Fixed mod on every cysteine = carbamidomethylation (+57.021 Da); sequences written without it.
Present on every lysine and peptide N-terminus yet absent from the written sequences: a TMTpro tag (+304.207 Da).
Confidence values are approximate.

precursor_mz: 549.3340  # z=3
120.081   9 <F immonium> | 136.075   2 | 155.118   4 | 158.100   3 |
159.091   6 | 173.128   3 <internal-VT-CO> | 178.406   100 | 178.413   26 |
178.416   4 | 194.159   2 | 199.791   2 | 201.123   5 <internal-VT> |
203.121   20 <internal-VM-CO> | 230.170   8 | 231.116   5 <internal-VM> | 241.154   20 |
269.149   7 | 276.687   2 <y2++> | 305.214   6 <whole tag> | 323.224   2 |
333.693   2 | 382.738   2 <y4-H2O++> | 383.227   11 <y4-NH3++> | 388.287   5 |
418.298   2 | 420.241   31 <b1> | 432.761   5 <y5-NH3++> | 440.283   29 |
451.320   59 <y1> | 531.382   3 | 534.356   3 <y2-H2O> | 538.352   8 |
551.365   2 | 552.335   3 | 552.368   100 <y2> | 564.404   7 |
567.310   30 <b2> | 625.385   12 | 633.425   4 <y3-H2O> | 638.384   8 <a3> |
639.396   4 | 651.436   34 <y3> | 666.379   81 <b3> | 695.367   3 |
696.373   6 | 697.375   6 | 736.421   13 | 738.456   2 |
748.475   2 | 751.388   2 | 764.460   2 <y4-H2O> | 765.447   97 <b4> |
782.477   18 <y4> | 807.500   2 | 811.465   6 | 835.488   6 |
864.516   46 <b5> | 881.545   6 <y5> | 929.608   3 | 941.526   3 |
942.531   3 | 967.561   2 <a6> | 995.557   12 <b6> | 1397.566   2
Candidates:
1) N(deam)FVVVMVTK - 99%
Formula: C64[13C]14H130N12[15N]4O19S
Precursor error: +1.9 ppm
Matched intensity: 65%
Bonds covered: 8 of 8
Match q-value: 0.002

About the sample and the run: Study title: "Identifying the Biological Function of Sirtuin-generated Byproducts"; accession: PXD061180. The sample under study is from Homo sapiens. Sample details: strain: HCT116; material: cell lysate; extract: soluble fraction after 48-58 °C heat gradient; multiplexed treatments: water control, O-acetyl-ADP-ribose, ADP-ribose, nicotinamide, NAD, AMP (1 mM each). The protease here was trypsin. The measurements used Orbitrap Fusion Lumos as the mass spectrometer and HCD for fragmentation.